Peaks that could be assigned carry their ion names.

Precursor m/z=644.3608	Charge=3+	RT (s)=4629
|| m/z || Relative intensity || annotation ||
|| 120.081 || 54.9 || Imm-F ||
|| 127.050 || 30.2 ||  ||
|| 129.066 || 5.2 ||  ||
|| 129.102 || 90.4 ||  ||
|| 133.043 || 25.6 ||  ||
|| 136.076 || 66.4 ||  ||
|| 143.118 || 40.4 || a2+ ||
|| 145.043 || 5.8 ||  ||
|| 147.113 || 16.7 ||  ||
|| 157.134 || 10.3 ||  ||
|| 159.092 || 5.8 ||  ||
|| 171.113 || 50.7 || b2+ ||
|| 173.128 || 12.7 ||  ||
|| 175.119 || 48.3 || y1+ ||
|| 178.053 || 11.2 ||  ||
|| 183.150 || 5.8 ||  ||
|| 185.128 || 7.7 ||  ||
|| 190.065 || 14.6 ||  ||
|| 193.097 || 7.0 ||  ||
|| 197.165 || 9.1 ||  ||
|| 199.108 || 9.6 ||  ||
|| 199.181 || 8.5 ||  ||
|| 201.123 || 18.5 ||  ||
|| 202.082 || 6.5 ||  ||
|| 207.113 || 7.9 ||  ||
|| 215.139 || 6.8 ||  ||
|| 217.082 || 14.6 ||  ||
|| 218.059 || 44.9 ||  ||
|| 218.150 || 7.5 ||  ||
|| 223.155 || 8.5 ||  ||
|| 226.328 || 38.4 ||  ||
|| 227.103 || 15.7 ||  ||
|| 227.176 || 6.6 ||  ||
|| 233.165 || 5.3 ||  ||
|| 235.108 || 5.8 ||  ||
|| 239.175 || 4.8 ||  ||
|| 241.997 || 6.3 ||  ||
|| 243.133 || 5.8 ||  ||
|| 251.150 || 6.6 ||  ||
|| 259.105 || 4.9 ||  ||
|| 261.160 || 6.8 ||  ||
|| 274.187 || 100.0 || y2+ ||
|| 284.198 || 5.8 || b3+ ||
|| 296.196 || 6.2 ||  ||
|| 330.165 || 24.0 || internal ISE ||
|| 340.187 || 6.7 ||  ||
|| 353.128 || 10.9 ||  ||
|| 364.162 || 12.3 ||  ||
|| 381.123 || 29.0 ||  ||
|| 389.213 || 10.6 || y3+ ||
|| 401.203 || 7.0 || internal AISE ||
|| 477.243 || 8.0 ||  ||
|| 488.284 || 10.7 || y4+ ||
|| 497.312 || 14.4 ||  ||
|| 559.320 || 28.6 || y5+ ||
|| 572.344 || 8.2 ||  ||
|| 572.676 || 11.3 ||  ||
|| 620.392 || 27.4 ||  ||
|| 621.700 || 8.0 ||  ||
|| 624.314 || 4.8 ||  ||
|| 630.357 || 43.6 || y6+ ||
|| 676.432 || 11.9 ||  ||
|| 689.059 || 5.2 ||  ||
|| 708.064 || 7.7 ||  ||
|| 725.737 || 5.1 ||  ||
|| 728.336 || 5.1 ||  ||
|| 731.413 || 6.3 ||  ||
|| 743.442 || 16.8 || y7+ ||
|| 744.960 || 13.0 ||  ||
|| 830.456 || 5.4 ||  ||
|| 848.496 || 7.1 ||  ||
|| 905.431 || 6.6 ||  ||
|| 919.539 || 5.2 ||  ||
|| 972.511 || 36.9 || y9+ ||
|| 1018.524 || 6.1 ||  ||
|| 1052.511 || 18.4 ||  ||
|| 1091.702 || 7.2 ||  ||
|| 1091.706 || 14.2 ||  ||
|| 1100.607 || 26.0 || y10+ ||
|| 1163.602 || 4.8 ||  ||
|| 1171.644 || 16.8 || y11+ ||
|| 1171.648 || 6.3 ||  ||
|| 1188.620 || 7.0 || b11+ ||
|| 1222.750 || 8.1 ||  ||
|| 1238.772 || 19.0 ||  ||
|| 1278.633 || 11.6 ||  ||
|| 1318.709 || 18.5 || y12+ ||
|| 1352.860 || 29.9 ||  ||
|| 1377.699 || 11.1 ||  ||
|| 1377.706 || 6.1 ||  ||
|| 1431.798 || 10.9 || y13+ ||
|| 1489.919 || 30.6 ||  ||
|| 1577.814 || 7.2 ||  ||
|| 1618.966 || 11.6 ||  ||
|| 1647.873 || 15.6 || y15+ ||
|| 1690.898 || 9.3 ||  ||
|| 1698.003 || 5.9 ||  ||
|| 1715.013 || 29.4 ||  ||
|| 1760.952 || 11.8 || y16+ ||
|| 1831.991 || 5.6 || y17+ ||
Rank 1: VAISELFAKNDLAAVDVR
Certainty: 99%
Modified residues: none
Molecular formula: C86H143N23O27
Theoretical neutral mass: 1930.0524 Da
Matched intensity: 36%
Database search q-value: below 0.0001
From protein: Nucleolin (Ncl, P13383)
Position in protein: 329-346
Residues the ladder does not order: S4-E5, N10-D11
Likely co-fragmented peptide: C(+57.02)GYAGSNFPEHIFPALVGRPIIR/4 at m/z 643.59, with b2+ 218.059; b3+ 381.123; y10+ 1091.706; y11+ 1238.772; y15+ 1715.013

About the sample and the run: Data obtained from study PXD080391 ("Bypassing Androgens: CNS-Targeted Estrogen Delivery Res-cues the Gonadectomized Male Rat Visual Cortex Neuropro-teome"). The sample was taken from Rattus norvegicus. Sample details: strain: Brown Norway; material: visual cortex; treatment: orchiectomy. The enzyme used for digestion was trypsin. The data come from Orbitrap Exploris 480.